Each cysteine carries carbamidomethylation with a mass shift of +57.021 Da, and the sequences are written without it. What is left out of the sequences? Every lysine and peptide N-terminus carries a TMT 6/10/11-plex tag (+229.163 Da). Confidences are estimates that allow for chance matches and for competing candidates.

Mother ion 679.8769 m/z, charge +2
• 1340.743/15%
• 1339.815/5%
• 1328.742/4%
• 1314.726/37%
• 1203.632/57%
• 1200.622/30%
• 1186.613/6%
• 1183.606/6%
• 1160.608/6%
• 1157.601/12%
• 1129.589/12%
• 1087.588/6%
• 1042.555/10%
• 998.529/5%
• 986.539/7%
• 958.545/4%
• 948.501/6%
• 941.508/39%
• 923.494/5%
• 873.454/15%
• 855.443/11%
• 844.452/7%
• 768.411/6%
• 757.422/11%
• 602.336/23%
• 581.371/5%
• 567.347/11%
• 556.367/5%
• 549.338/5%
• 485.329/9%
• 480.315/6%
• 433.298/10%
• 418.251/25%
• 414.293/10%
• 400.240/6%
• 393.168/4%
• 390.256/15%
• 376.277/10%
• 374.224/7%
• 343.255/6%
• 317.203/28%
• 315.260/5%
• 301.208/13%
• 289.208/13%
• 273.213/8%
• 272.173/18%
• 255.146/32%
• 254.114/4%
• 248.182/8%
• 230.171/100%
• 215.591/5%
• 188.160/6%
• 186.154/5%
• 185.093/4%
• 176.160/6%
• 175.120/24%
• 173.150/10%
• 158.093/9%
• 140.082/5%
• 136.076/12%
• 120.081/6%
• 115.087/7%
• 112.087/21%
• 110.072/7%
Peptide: STPSPSSLTPR (99%)
Elemental formula: C55[13C]4H100N15[15N]O20 | Precursor error: -0.9 ppm | Intensity explained: 52% | Bonds covered: 8 of 10 | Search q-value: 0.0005 | Protein: Proline/serine-rich coiled-coil protein 1 (PSRC1, Q6PGN9) | Location: 137-147 | Species: Homo sapiens | Observed mass: 1357.739 Da | Order not fixed by the main ion series: P5-S7
Matched peaks: y1 175.120, y2 272.173, y7 757.422, y8 844.452, y9 941.508, y10 1042.555, b1 317.203, b2 418.251, b4 602.336, b7 873.454, b8 986.539, b9 1087.588, y1-NH3 158.093, y2-NH3 255.146, y9-H2O 923.494, b2-H2O 400.240, b6-H2O 768.411, b7-H2O 855.443, a1 289.208, a2 390.256, a8 958.545, R-NH3 immonium 112.087, intact tag 230.171

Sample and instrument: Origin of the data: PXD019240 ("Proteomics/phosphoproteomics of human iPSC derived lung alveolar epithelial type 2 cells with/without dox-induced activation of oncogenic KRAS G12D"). In terms of species, the sample is from Homo sapiens. Conditions of this sample: strain: iPSC line with NKX2-1 GFP and SFTPC tdTomato reporters; material: iPSC-derived alveolar epithelial type 2 cells; genotype: doxycycline-inducible KRAS G12D in AAVS1; extract: whole proteome; tmt mix: doxycycline vs vehicle. The protease used was trypsin. The instrument was Q Exactive HF-X. Multiply charged fragments may be listed at their singly charged m/z, since the data were charge-deconvoluted.